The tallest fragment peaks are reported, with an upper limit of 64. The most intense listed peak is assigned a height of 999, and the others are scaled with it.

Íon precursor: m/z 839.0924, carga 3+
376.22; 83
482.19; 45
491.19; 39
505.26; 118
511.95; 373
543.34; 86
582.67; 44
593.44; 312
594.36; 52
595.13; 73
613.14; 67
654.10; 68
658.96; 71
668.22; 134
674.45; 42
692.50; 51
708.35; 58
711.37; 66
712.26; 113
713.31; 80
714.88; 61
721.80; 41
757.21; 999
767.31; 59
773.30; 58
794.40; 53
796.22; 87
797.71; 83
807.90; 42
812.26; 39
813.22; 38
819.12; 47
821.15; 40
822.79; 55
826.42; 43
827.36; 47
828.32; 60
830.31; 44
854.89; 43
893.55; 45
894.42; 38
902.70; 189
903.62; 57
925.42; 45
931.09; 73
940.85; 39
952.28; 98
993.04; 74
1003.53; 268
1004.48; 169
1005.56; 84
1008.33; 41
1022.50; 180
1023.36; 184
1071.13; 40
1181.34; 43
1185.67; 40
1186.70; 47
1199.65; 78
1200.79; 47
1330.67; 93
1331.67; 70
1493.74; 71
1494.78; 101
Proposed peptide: ELQELVQYPVMYPEQYEK(tmt), near certain, 99%
Mods: a TMT 6/10/11-plex tag on K18
Molecular formula: C113[13C]4H176N23[15N]O35S
Explained intensity: 64%
Bonds covered: 11 of 17
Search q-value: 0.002
Precursor neutral mass: 2514.255 Da
Order not shown by the fragments: E1-L5, Q7-Y8, E14-Q15
Identified fragments:
ion	m/z
y1 +K(tmt)	376.22
y2 +E	505.26
y3 +Y	668.22
y5 +EQ	925.42
y6 +P	1022.50
y6 2+	511.95
y7 +Y	1185.67
y7 2+	593.44
y8 2+ +M	658.96
y9 2+ +V	708.35
y10 2+ +P	757.21
y12 2+ +QY	902.70
y13 2+ +V	952.28
b5	613.14
b6 +V	712.26
b8 +QY	1003.53
b10 +PV	1199.65
b11 +M	1330.67
b12 +Y	1493.74
y10-H2O	1494.78
b4-H2O	482.19
y4 or b13 2+	796.22
b8 13C	1004.48
b10 13C	1200.79
b11 13C	1331.67

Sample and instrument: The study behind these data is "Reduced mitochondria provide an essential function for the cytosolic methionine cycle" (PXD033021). The analysed material came from Paratrimastix pyriformis. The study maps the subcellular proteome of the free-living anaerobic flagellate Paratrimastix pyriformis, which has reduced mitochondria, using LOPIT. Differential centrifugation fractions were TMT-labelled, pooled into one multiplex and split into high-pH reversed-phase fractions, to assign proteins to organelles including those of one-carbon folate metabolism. Sample conditions: material: cells; tmt channels: differential centrifugation subcellular fractions (LOPIT). The proteins were cleaved with trypsin. Acquisition: CID on Orbitrap Fusion. Low-resolution MS/MS; allow 0.5 m/z on fragment masses.